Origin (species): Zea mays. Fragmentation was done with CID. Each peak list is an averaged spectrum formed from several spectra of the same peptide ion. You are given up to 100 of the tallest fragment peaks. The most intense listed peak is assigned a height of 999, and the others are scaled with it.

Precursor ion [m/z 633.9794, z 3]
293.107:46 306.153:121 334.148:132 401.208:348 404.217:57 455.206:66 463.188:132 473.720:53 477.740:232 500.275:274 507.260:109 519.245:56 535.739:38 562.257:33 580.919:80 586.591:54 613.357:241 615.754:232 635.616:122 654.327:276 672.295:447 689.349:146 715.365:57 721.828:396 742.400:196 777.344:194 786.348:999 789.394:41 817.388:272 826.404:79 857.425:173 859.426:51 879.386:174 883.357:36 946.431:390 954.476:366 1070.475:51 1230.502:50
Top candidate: AGHQLFYEPDELVPER
Confidence: firm, 99%
Other contenders: -
Modifications: none; Calculated monoisotopic mass: 1898.9163 Da; Matched intensity: 45%; Bond coverage: 9 of 15; Order not fixed by the main ion series: A1-L5, P14-R16
Ion assignments: 293.107 internal YE, 401.208 y3, 455.206 internal PDEL, 473.720 b8(2+), 477.740 y8(2+), 500.275 y4, 507.260 b5, 613.357 y5, 654.327 b6, 742.400 y6, 789.394 a7, 817.388 b7, 857.425 y7, 946.431 b8, 954.476 y8